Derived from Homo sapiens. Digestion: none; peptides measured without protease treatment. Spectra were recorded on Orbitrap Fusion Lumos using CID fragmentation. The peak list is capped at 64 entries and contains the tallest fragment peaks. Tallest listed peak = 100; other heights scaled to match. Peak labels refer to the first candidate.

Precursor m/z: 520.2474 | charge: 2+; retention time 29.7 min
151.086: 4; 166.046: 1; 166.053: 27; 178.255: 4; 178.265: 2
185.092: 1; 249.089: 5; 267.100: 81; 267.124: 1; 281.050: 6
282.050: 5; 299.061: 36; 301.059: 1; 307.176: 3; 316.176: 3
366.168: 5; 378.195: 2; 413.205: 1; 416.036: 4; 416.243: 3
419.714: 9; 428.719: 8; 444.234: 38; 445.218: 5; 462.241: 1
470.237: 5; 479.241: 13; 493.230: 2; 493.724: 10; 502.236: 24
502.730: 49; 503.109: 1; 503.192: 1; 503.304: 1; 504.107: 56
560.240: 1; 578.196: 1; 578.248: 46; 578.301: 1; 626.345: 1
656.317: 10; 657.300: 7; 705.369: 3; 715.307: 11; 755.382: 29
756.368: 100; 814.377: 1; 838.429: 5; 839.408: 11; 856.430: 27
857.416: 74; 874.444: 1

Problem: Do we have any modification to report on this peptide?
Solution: Yes. Present: oxidation on M9.

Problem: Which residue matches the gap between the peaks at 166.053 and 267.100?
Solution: The interval measures 101.047 and matches threonine (T), residue mass 101.048.

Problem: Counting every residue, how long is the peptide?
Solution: 9 residues.

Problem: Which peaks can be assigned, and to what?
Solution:
b7-17 756.368
y2 267.100
b8-17 857.416
y5 578.248
b4-18 444.234
b7-18 755.382
y1 166.053
b8-18 856.430
y6 715.307
b6-18 656.317
b8-18(2+) 428.719
b6-17 657.300
y3 366.168
y2-18 249.089
b4-17 445.218
b3-18 307.176
b7-18(2+) 378.195
y7 814.377
y5-18 560.240
b8 874.444
b4 462.241
int(PDVT) 413.205

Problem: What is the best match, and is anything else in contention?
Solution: QPVHPDVTM(+15.99) 99%

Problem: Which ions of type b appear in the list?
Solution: b4 and b8.

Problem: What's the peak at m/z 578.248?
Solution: The peak at m/z 578.248 comes from y5, that is, the last 5 residues (PDVTM), charge 1+.

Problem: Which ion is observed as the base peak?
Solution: The annotation at m/z 756.368 is b7-17, which stands for the first 7 residues (QPVHPDV), charge 1+ after loss of ammonia.